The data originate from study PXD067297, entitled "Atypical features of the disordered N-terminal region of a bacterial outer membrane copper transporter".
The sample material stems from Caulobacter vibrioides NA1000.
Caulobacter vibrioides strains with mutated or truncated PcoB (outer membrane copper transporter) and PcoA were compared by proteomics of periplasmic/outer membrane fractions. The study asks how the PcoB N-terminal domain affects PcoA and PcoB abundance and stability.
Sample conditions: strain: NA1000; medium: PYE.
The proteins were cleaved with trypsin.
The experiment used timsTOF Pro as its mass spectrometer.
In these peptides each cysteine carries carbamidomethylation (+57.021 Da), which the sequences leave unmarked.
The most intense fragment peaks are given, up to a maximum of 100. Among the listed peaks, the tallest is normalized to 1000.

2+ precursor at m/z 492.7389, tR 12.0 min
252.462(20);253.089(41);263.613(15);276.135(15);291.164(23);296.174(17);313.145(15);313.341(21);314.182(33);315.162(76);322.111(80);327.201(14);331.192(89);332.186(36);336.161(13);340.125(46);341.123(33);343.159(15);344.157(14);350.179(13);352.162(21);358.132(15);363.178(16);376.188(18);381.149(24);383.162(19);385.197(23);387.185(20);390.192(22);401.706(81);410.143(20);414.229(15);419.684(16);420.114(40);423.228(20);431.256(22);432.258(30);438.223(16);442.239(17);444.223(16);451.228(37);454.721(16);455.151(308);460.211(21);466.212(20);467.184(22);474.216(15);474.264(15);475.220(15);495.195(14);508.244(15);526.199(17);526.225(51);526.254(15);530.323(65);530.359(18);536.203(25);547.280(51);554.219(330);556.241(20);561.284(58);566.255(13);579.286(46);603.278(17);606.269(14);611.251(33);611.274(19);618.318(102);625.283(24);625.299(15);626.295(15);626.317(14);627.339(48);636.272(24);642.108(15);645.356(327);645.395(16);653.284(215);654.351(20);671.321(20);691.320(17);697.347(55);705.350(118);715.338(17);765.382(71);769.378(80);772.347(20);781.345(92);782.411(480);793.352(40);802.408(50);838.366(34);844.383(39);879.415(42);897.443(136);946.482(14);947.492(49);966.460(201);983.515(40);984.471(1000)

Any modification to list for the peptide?
The answer is no.

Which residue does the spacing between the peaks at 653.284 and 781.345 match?
Delta = 128.061; match: glutamine (Q) (residue mass 128.059).

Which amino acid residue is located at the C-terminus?
Residue: lysine (K).

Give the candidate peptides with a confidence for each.
SDHDVVQGK (99%)

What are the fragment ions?
mz,ion
431.26,y4
530.32,y5
645.36,y6
782.41,y7
897.44,y8
340.13,b3
455.15,b4
554.22,b5
653.28,b6
781.35,b7
838.37,b8
419.68,b8 2+
315.16,y3-NH3
414.23,y4-NH3
627.34,y6-H2O
314.18,y6-H2O 2+
765.38,y7-NH3
879.42,y8-H2O
322.11,b3-H2O
536.20,b5-H2O
526.23,a5
984.47,p
327.20,internal VVQ
352.16,internal HDV
451.23,internal HDVV
467.18,internal DHDV

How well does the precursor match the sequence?
That is an error of -4.0 ppm, since the calculated m/z is 492.7409.